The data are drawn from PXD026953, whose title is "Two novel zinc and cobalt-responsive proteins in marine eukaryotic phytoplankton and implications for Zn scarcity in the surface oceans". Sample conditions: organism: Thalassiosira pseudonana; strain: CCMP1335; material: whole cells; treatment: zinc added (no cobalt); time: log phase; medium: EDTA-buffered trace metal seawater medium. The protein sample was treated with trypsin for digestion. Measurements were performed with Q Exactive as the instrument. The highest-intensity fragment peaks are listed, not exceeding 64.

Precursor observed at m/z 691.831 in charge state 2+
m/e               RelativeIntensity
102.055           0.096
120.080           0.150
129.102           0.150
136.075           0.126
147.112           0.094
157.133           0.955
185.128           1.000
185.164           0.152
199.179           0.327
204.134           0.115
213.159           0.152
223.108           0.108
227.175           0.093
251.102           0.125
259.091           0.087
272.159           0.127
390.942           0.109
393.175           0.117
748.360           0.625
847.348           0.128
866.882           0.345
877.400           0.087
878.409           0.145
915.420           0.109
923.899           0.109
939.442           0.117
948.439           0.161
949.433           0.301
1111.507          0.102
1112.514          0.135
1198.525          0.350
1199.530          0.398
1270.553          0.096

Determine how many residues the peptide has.
The peptide has 13 residues.

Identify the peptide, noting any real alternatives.
IASYAEPENGGFK
Match confidence: 0.99

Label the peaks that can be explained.
102.055 is Imm-E; 120.080 is Imm-F; 129.102 is y1-H2O+; 136.075 is Imm-Y; 147.112 is y1+; 157.133 is a2+; 185.128 is b2+; 223.108 is internal SY-CO; 251.102 is internal SY; 272.159 is b3+; 393.175 is internal ASYA; 748.360 is y7+; 877.400 is y8+; 948.439 is y9+; 1111.507 is y10+; 1112.514 is y10+ 13C; 1198.525 is y11+; 1199.530 is y11+ 13C

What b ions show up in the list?
b2 and b3.